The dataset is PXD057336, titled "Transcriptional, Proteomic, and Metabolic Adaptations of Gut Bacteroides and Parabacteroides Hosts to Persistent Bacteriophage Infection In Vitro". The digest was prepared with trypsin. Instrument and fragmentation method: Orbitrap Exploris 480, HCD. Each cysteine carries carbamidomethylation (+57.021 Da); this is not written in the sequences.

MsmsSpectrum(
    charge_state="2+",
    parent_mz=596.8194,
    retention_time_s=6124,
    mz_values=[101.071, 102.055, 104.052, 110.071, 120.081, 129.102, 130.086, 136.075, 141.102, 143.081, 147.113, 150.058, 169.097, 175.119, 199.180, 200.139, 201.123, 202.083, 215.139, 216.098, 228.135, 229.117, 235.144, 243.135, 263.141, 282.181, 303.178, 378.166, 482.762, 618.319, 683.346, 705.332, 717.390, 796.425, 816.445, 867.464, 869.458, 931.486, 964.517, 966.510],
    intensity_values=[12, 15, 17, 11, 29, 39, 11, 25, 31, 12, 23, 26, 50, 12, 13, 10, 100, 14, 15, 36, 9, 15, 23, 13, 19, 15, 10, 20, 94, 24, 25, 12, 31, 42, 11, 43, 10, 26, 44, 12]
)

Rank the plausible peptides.
1. DIPAIYEMLK, probability 0.99

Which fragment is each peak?
102.055 → imm E
104.052 → imm M
129.102 → y1-18
130.086 → y1-17
136.075 → imm Y
141.102 → PA-28 internal
147.113 → y1
169.097 → PA internal
201.123 → a2
229.117 → b2
282.181 → IPA internal
482.762 → y8^2
683.346 → y5
705.332 → PAIYEM internal
796.425 → y6
867.464 → y7
964.517 → y8
Probable co-eluting peptide: VYDVVISDGAR/2 at m/z 597.32, with y1 175.119, b2 263.141, y3 303.178, b3 378.166, y6 618.319, y7 717.390, y9 931.486